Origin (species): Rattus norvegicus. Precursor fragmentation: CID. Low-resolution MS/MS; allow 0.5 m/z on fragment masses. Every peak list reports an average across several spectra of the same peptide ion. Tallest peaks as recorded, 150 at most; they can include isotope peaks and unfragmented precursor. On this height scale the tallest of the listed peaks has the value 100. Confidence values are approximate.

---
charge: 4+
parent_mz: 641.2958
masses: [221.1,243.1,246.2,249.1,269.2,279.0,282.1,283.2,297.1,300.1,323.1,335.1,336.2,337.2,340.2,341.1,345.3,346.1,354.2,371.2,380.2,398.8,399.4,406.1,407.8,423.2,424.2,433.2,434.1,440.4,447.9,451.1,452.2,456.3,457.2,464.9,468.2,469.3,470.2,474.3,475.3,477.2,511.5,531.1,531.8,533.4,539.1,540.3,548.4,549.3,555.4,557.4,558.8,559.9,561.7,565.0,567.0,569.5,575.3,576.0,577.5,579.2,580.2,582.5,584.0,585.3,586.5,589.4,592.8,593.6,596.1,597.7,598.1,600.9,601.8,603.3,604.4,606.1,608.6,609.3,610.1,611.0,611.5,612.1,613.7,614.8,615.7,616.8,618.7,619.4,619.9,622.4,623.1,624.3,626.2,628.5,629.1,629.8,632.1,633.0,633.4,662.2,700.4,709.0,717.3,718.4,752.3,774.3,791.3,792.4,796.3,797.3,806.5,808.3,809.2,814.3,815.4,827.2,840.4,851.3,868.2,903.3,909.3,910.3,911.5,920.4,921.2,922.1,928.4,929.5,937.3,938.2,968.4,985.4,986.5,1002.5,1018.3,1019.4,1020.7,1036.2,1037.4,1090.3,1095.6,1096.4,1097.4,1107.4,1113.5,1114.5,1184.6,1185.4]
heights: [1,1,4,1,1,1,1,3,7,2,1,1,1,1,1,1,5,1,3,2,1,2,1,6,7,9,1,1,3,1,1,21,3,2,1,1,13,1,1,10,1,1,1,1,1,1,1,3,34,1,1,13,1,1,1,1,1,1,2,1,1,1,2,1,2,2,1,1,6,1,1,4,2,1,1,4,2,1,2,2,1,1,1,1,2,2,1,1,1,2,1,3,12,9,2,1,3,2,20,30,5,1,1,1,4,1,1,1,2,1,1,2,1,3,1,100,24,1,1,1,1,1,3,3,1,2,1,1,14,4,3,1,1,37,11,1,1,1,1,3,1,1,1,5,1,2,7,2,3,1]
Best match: GSGRCIQMWFDPAQGNPNEEVAR
Match confidence: almost certain, 99%
Lower-ranked matches: none
Modified residues: none | Elemental formula: C108H164N34O35S2
Marked peaks: 814.3 (y7+), 985.4 (y9+), 815.4 (y7+ iso1), 632.1 (b11-H2O++ or y12-H2O++), 928.4 (y8+), 557.4 (y10++), 986.5 (y9+ iso1), 474.3 (y4+), 1113.5 (y10+), 407.8 (y7++), 592.8 (y11++), 345.3 (y3+), 717.3 (y6+), 603.3 (y5+), 246.2 (y2+), 929.5 (y8+ iso1), 1184.6 (y11+), 797.3 (y7-NH3+), 1114.5 (y10+ iso1), 475.3 (y4+ iso1), 1185.4 (y11+ iso1), 718.4 (y6+ iso1)